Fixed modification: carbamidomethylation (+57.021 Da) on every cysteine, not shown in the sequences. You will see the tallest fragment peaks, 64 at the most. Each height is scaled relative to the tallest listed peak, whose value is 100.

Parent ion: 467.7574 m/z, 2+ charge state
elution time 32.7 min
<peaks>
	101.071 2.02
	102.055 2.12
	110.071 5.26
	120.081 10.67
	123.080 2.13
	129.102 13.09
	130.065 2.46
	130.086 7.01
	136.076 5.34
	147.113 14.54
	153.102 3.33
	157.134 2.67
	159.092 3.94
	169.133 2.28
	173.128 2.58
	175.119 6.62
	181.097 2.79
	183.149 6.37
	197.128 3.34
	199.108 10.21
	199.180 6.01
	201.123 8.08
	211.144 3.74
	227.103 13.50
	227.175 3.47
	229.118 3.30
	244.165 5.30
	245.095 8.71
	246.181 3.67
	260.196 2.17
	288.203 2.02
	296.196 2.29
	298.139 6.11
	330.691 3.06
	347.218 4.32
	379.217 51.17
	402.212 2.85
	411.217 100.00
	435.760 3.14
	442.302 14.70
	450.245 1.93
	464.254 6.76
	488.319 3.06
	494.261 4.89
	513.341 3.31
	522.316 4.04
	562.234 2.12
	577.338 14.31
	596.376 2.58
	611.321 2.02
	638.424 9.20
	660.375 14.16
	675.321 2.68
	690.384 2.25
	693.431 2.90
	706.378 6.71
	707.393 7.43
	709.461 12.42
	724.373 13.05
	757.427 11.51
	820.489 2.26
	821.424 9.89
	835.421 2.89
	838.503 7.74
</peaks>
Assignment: IPM(+15.99)LGM(+15.99)IK [firm]
Mods: oxidation on M3 and oxidation on M6; Elemental formula: C41H75N9O11S2; Precursor error: -2.7 ppm; Explained intensity: 55%; Residues the ladder does not order: G5-M6
Peaks accounted for:
129.102: y_1-H2O
130.086: y_1-NH3
147.113: y_1
183.149: a_2
211.144: b_2
260.196: y_2
379.217: y_7-CH4SO++
411.217: y_7++
435.760: precursor-CH4SO++
464.254: y_4
513.341: y_5-CH4SO
562.234: internal PM(+15.99)LGM(+15.99)
577.338: y_5
611.321: b_6-CH4SO
660.375: y_6-CH4SO
675.321: b_6
724.373: y_6
757.427: y_7-CH4SO
821.424: y_7

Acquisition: Digestion of the proteins employed trypsin. Recorded with HCD fragmentation (instrument: Orbitrap Exploris 480).